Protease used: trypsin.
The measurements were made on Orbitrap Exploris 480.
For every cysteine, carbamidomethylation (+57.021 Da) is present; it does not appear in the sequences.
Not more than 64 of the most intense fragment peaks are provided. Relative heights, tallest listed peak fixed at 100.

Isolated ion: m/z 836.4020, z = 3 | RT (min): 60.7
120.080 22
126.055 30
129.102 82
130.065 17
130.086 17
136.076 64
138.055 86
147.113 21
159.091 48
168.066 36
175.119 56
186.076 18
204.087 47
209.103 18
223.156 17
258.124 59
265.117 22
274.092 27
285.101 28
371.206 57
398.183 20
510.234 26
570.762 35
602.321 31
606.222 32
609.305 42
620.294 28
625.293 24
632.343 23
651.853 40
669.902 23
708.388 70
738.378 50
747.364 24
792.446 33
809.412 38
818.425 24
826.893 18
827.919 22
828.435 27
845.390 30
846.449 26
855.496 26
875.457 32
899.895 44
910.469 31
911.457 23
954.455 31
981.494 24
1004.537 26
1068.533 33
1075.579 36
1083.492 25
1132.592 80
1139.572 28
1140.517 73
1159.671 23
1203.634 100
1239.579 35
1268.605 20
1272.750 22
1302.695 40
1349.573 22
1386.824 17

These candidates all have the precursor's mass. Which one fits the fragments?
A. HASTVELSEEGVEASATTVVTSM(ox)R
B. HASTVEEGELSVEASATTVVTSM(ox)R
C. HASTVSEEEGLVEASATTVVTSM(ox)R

Answer: A (HASTVELSEEGVEASATTVVTSM(ox)R). Matching b and y ions: 18 for A, 15 for B and 14 for C.

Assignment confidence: high, 99%
Ion assignments: 175.12 -> y1, 209.10 -> b2, 510.23 -> y4, 570.76 -> b11++, 609.31 -> y5, 620.29 -> b12++, 625.29 -> b6, 738.38 -> b7, 809.41 -> y7, 910.47 -> y8, 954.46 -> b9, 981.49 -> y9, 1004.54 -> y10-CH4SO, 1068.53 -> y10, 1075.58 -> y11-CH4SO, 1083.49 -> b10, 1139.57 -> y11, 1140.52 -> b11, 1239.58 -> b12, 1268.61 -> y12